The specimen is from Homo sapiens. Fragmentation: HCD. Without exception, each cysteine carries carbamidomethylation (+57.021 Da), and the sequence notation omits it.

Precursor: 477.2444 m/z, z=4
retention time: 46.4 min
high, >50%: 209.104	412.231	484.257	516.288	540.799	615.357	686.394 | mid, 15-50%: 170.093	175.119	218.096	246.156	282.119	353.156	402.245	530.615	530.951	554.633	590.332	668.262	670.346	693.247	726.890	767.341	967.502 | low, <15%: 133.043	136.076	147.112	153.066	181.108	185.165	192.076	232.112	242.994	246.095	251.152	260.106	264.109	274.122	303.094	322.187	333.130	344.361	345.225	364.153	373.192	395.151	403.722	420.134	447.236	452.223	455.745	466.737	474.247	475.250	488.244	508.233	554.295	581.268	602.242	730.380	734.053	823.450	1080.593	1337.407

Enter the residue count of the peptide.
18 residues in total.

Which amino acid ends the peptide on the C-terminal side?
Residue: arginine (R).

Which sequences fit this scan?
NMAHLCVIGSHAVNGVAR (prob. 0.99)

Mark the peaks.
imm C(cam) (133.04); y1 (175.12); int AH-CO (181.11); int AH (209.10); a2 (218.10); int CV-CO (232.11); y2 (246.16); int HL (251.15); int CV (260.11); int GSH-H2O (264.11); int LC (274.12); int GSH (282.12); int AHL (322.19); y3 (345.23); int GSHA (353.16); b6++ (364.15); int LCV (373.19); y4 (402.25); y8-NH3++ (403.72); y8++ (412.23); y13+++ (447.24); y9++ (455.75); y10-H2O++ (475.25); y10++ (484.26); y5 (516.29); y15+++ (530.62); y15+++ M+1 (530.95); y11++ (540.80); y16+++ (554.30); y16+++ M+1 (554.63); y12++ (590.33); y6 (615.36); y13++ (670.35); y7 (686.39); y14++ (726.89); y8 (823.45); y10 (967.50); y11 (1080.59)